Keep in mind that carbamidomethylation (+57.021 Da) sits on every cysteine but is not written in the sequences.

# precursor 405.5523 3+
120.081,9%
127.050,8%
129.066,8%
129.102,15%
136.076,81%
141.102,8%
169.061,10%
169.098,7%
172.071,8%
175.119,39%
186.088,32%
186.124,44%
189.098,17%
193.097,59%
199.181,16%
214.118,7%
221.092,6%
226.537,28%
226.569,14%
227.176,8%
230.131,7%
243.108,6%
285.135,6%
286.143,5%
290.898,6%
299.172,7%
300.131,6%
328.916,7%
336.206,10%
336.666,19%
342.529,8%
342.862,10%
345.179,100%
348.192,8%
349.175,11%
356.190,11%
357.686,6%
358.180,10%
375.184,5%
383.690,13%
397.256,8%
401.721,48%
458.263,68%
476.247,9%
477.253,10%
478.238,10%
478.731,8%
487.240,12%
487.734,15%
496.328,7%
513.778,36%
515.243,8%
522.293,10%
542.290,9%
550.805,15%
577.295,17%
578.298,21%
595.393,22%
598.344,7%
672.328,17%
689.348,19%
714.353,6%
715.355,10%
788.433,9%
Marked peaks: y5++ (345.179); y7++ (458.263); y6++ (401.721); y1 (175.119); y8-NH3++ (513.778); y5 (689.348); y5-NH3++ (336.666); y5-NH3 (672.328); y9++ (550.805); int(GGQI) (356.190); y8++ (522.293); y9-NH3++ (542.290); int(PTCR) (515.243); b3 (172.071); int(GQI) (299.172); b4 (300.131); int(GGQ) (243.108)
Match: GGGQIIPTCRR (0.99)
Mass error: +0.1 ppm
Explained intensity: 39%
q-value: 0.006
Observed mass: 1213.635 Da
Stretches of unproven order: P7-R10

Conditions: Organism(s): Fomitopsis pinicola. Digestion: trypsin. The instrument used was Orbitrap Exploris 480.